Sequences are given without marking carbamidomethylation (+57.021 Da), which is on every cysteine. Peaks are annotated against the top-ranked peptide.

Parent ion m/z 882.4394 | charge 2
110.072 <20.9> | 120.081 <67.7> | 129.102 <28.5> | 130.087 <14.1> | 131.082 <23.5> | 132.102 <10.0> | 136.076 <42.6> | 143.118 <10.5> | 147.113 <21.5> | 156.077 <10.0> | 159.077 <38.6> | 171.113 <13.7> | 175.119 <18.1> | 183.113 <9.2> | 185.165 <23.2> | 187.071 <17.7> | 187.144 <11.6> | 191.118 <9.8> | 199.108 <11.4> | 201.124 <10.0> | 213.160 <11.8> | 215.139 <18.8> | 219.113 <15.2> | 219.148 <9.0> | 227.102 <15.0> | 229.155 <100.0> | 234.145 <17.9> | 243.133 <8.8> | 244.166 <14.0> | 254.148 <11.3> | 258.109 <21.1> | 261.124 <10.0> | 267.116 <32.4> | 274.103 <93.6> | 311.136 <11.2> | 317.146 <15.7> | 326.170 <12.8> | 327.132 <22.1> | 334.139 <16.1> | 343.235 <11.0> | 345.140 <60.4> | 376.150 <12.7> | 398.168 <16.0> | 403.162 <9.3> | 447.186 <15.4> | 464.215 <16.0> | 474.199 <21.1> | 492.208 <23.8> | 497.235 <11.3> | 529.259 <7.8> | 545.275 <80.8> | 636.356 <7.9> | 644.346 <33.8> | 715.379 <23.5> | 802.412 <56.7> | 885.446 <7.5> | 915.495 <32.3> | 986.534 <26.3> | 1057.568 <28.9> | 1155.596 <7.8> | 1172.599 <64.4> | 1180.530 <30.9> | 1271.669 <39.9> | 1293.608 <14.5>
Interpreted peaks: 110.072 -> H immonium, 132.102 -> y1, 229.155 -> y2, 326.170 -> b3, 1180.530 -> b11, 1293.608 -> b12
Leading candidate: LPDHVTMEEGALLEPL [0.35] or anything else [0.65]
Neutral mass: 1762.864 Da

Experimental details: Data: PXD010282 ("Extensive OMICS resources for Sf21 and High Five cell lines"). The study covers Spodoptera frugiperda and Trichoplusia ni. Sample details: strain: Sf21; material: cells; extract: tryptic peptides, high pH reversed-phase prefractionated; method: MaxQuant Andromeda peak list, HCD FTMS. Digestion enzyme: trypsin. These are deconvoluted peaks, so an ion of higher charge, the precursor included, can appear at its 1+ m/z.